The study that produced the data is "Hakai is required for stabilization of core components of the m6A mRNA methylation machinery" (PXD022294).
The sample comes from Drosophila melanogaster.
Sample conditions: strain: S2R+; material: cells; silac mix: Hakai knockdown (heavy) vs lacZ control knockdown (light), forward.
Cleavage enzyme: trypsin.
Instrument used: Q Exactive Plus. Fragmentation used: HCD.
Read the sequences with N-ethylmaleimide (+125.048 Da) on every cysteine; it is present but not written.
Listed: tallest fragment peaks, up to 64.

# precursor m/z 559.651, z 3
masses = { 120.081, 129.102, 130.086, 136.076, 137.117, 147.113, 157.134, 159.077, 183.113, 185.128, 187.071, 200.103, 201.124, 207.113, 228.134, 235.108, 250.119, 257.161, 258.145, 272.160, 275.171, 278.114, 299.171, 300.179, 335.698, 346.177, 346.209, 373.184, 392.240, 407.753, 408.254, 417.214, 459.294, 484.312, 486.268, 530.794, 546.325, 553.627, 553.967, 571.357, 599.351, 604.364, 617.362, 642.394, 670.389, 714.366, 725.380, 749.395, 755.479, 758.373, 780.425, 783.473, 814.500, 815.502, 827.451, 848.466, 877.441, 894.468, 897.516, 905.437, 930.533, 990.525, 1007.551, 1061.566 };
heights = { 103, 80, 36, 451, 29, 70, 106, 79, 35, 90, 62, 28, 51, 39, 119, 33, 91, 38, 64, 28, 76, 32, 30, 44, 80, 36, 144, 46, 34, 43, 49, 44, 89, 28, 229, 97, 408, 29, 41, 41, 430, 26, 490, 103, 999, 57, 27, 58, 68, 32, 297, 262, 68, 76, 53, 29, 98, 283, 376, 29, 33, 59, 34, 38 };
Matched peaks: y1 (147.113), y2 (275.171), y3 (346.209), y4 (459.294), y5 (546.325), y6 (617.362), y7 (780.425), y8 (894.468), y9 (1007.551), b3 (373.184), b4 (486.268), b5 (599.351), b5²⁺ (300.179), b6 (670.389), b6²⁺ (335.698), b7 (783.473), b7²⁺ (392.240), b8 (897.516), b9²⁺ (530.794), y1-H2O (129.102), y1-NH3 (130.086), y2-H2O (257.161), y2-NH3 (258.145), y8-NH3 (877.441), y9-NH3 (990.525), y10-NH3 (1061.566), a5 (571.357), a6 (642.394), a7 (755.479), int LA-CO (157.134), int AS (159.077), int SL-H2O (183.113), int LA (185.128), int AQ (200.103), int SL (201.124), int YA-CO (207.113), int LN (228.134), int YA (235.108), int NY-CO (250.119), int ASL (272.160), int NY (278.114), int ALN (299.171), Y immonium (136.076)
Best candidate: RSELLALNYASLAQK, probability 99%
Formula: C74H125N21O23; Calculated mass: 1675.9257 Da; Intensity explained: 87%; Bonds covered: 12 of 14; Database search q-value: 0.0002; Neutral mass: 1675.931 Da; Order not fixed by the main ion series: R1-E3